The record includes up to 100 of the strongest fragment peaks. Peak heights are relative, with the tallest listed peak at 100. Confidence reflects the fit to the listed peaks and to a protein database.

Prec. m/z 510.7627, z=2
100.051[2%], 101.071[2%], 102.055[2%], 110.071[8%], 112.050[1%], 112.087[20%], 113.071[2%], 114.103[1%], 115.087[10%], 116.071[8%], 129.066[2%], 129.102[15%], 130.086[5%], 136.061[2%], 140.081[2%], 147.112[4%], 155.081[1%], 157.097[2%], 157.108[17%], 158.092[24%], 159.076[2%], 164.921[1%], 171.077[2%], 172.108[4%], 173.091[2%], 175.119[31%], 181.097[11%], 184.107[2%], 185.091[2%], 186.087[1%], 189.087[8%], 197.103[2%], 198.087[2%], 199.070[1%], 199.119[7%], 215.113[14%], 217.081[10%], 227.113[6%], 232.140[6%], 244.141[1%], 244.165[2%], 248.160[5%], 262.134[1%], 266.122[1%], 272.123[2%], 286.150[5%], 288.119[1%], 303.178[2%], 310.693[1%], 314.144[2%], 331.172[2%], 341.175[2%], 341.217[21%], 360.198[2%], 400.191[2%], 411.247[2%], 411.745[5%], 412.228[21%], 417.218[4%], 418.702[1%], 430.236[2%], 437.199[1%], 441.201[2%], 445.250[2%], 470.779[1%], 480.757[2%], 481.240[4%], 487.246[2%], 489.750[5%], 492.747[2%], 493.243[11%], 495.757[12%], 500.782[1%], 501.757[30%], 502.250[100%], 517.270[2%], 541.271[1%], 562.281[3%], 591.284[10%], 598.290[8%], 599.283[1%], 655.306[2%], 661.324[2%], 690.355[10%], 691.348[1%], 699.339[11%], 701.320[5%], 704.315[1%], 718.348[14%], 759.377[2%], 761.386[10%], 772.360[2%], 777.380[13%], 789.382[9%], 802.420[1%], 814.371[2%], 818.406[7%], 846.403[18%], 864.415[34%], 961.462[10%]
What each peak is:
175.119  y1 +R
232.140  y2 +G
303.178  y3 +A
360.198  y4 +G
417.218  y5 +G
591.284  y7 +SS
690.355  y8 +V
777.380  y9 +S
864.415  y10 +S
244.141  b2 +RS
331.172  b3 +S
430.236  b4 +V
517.270  b5 +S
661.324  b7 +SG
718.348  b8 +G
789.382  b9 +A
846.403  b10 +G
157.108  y1-H2O
158.092  y1-NH3
215.113  y2-NH3
286.150  y3-NH3
400.191  y5-NH3
759.377  y9-H2O
227.113  b2-NH3
314.144  b3-NH3
412.228  b4-H2O
701.320  b8-NH3
772.360  b9-NH3
761.386  a9
818.406  a10
501.757  parent-H2O++
502.250  parent-NH3++
101.071  internal GA-CO
129.066  internal GA
186.087  internal GGA
112.087  Imm-R-NH3
Sequences that fit: {"RSSVSSGGAGR": 0.99}
Elemental formula: C38H69N17O16 | Monoisotopic mass: 1019.5108 Da | Intensity explained: 63% | Bond coverage: 10 of 10 | Protein: Kinetochore protein NDC80 homolog (NDC80, O14777) | Location: 3-13 | Taxon: Homo sapiens

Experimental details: Sample: Homo sapiens. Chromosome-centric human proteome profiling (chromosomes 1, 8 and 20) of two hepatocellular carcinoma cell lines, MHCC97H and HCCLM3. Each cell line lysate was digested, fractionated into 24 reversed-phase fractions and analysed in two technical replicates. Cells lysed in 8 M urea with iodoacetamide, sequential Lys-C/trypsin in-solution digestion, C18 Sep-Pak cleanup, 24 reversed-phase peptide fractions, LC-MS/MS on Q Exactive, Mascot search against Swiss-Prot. Experimental condition: run type: fraction series; strain: MHCC97H; material: cells; health: hepatocellular carcinoma; method: Q Exactive, data-dependent LC-MS/MS. Peptides were fragmented with HCD.